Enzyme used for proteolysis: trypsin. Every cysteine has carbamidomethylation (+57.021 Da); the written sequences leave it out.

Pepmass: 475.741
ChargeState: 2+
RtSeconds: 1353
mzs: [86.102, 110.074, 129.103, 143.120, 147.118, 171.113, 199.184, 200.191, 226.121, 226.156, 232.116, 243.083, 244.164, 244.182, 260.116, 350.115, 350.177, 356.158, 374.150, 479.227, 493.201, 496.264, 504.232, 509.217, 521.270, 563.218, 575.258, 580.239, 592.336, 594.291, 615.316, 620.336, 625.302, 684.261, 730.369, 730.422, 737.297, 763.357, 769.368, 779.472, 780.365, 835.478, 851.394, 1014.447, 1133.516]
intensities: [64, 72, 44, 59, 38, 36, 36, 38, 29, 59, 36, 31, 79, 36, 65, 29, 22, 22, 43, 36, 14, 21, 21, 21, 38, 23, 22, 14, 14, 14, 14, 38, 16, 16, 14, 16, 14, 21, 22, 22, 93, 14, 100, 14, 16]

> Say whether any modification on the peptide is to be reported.
No modifications to list.

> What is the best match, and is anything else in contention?
VACVNYPK
Confidence: very strong, 99%

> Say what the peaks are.
244.164 -> y2; 521.270 -> y4; 620.336 -> y5; 780.365 -> y6; 851.394 -> y7; 171.113 -> b2; 129.103 -> y1-H2O; 143.120 -> a2

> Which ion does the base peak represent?
m/z 851.394 is assigned as y7, that is, the last 7 residues (ACVNYPK), charge 1+.

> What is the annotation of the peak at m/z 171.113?
m/z 171.113 is identified as b2, representing the first 2 residues (VA), charge 1+.

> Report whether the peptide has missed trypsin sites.
No site was missed.